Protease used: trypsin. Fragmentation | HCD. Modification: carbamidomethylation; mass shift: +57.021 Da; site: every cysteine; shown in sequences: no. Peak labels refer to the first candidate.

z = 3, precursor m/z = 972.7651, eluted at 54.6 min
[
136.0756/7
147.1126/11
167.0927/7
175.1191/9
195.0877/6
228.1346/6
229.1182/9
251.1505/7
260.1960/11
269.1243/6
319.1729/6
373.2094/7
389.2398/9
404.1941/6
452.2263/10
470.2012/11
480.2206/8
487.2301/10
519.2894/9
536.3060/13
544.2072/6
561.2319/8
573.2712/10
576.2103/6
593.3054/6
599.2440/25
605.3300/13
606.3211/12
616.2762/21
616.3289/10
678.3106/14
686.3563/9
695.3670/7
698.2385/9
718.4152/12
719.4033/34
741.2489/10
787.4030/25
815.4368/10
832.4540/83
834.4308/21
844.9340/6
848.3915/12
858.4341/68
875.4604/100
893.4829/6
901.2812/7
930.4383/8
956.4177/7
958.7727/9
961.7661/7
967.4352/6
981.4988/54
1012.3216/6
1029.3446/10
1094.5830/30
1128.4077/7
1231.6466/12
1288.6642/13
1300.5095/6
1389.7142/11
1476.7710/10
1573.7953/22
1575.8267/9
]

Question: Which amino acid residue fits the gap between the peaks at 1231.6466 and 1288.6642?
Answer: The residue mass of glycine (G) is 57.0215, which matches the gap of 57.0176.

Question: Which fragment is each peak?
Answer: y1 175.1191; y3 319.1729; y5 519.2894; y6 606.3211; y7 719.4033; y8 834.4308; y9 981.4988; y10 1094.5830; y11 1231.6466; y11(2+) 616.3289; y12 1288.6642; y13 1389.7142; y13(2+) 695.3670; y15 1573.7953; y15(2+) 787.4030; y23(3+) 848.3915; b6 741.2489; b7 901.2812; b8 1029.3446; b9 1128.4077; y13-18(2+) 686.3563; b8-17 1012.3216; int. PSTGH 480.2206; int. PSTGHL 593.3054

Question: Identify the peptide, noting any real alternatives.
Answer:
  [Carbamyl]-SNEHDDCQVTNPSTGHLFDLSSLSGR | near certain